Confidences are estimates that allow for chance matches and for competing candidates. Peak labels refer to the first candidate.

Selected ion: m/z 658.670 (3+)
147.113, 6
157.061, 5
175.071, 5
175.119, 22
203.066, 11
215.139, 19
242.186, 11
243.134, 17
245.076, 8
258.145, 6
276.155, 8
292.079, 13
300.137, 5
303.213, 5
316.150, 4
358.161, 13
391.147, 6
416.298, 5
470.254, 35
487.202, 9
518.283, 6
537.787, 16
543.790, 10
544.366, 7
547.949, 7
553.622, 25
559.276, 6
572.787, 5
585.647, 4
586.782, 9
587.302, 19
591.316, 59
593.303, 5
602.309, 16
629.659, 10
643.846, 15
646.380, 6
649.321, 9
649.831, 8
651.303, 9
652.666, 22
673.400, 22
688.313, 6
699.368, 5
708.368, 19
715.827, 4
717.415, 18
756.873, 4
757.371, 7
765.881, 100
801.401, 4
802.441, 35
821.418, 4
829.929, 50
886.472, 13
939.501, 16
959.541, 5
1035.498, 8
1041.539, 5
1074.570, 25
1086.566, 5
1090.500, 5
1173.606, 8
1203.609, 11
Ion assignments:
175.12  y1
303.21  y2
416.30  y3
673.40  y5
802.44  y6
939.50  y7
470.25  y7++
1086.57  y8
543.79  y8++
1173.61  y9
587.30  y9++
643.85  y10++
708.37  y11++
765.88  y12++
829.93  y13++
553.62  y13+++
886.47  y14++
591.32  y14+++
629.66  y15+++
203.07  b2
316.15  b3
559.28  b5
688.31  b6
801.40  b7
1035.50  b9
586.78  b10++
651.30  b11++
715.83  b12++
699.37  y11-H2O++
756.87  y12-H2O++
757.37  y12-NH3++
821.42  y13-NH3++
175.07  a2
652.67  prec-H2O+++
215.14  EI-CO internal
242.19  LK internal
243.13  EI internal
245.08  DE internal
358.16  DEI internal
Rank 1: SDLKDEISFHEEQIKR
Confidence: 0.99
PTMs: none
Elemental formula: C85H136N24O30
Monoisotopic mass: 1972.9854 Da
Intensity explained: 75%
Source protein: ATP synthase F1 subunit epsilon (PSYICH_LOCUS4529, A0A9P0CNU1)
Organism: Psylliodes chrysocephalus
Neutral mass: 1972.988 Da
Residues whose order the peaks leave open: none

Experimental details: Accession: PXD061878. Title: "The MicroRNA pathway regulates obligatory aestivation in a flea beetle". Sample origin: Psylliodes chrysocephalus. Sample conditions: material: whole body, adult females (pool of 4). The sample was digested using trypsin. Acquisition details: instrument Q Exactive, fragmentation HCD.